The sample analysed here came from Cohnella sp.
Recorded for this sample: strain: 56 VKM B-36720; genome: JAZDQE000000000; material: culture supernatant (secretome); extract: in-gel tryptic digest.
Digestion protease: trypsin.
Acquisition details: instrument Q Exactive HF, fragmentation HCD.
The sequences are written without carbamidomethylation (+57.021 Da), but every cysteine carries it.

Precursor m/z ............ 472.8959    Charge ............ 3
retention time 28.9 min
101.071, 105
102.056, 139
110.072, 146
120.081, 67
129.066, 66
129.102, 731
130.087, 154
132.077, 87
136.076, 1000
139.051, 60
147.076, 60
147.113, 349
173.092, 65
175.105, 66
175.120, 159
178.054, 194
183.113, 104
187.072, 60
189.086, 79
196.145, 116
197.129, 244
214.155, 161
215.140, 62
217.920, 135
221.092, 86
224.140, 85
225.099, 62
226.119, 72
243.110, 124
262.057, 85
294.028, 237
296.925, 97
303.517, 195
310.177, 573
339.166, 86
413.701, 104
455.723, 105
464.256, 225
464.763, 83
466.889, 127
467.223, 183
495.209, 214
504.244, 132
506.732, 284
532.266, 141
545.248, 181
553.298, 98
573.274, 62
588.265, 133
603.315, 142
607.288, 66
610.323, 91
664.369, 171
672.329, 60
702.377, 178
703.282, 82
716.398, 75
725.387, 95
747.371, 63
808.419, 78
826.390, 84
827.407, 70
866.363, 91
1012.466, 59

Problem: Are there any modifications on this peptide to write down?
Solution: No, nothing to report.

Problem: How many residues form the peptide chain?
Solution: Its length is 12 residues.

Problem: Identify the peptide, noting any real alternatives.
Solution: QLYGESEGKDYK [very strong, 99%]

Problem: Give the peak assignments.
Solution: {"101.07": "a(1)", "102.06": "imm(E)", "129.10": "y(1)-H2O", "130.09": "y(1)-NH3", "136.08": "imm(Y)", "147.08": "y(2)-NH3++", "147.11": "y(1)", "187.07": "internal GE", "214.16": "a(2)", "221.09": "internal YG", "224.14": "b(2)-H2O", "310.18": "y(2)", "413.70": "y(7)++", "466.89": "precursor-H2O+++", "467.22": "precursor-NH3+++", "506.73": "y(9)++", "545.25": "b(10)-H2O++", "553.30": "y(4)", "573.27": "b(5)-H2O", "588.27": "y(10)++", "610.32": "y(5)", "826.39": "y(7)", "1012.47": "y(9)"}

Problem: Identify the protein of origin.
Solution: Glucose-6-phosphate isomerase (pgi, A0A3D9JRC1, Cohnella phaseoli), residues 287 to 298; number of other genes with the same peptide: 1.